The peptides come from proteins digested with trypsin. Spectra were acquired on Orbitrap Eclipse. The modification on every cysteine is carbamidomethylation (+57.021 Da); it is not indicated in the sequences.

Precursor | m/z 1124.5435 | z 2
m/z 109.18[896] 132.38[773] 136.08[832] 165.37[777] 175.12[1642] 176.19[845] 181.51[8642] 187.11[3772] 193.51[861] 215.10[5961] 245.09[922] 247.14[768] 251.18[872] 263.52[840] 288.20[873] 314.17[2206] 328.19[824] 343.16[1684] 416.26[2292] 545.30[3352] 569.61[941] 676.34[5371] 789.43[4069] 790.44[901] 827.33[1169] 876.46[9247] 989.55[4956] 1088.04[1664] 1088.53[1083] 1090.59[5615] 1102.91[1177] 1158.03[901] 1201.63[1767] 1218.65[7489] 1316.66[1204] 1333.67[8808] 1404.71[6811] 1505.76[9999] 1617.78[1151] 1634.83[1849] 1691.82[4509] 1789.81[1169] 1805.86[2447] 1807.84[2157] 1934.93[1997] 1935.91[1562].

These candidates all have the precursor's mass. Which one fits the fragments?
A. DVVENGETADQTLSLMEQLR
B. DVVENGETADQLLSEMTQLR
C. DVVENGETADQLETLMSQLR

(A)
The b and y ion matches total 18 for A, 14 for B and 14 for C.

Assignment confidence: 0.99
Interpreted peaks: 175.12 y1, 288.20 y2, 416.26 y3, 545.30 y4, 676.34 y5, 789.43 y6, 876.46 y7, 989.55 y8, 1090.59 y9, 1218.65 y10, 1333.67 y11, 1404.71 y12, 1505.76 y13, 1691.82 y15, 1805.86 y16, 1934.93 y17, 215.10 b2, 314.17 b3, 1201.63 y10-NH3, 1316.66 y11-NH3, 1617.78 y14-NH3, 827.33 b8-NH3, 187.11 a2, 328.19 internal VVE, 343.16 internal VEN